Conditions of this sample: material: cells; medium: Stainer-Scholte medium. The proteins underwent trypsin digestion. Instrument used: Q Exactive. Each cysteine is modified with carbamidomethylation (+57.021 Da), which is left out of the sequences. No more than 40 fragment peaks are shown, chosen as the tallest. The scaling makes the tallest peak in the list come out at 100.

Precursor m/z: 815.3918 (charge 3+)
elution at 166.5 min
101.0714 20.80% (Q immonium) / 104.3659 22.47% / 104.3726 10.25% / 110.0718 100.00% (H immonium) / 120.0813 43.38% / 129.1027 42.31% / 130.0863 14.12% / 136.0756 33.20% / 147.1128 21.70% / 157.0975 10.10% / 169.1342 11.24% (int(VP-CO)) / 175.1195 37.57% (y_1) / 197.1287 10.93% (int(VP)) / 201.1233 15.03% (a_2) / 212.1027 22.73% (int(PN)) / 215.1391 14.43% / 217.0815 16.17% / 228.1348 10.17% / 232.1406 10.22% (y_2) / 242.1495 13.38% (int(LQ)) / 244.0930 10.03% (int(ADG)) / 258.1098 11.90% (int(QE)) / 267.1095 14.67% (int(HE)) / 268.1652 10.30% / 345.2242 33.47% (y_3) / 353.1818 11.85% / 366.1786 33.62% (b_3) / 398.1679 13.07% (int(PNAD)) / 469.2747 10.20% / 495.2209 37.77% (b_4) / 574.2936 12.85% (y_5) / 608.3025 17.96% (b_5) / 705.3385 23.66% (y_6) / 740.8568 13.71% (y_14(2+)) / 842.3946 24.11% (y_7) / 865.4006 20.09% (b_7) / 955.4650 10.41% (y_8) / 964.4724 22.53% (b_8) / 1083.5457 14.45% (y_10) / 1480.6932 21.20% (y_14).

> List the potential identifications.
DIHELQEVPNADGALHMNDIGR (0.99)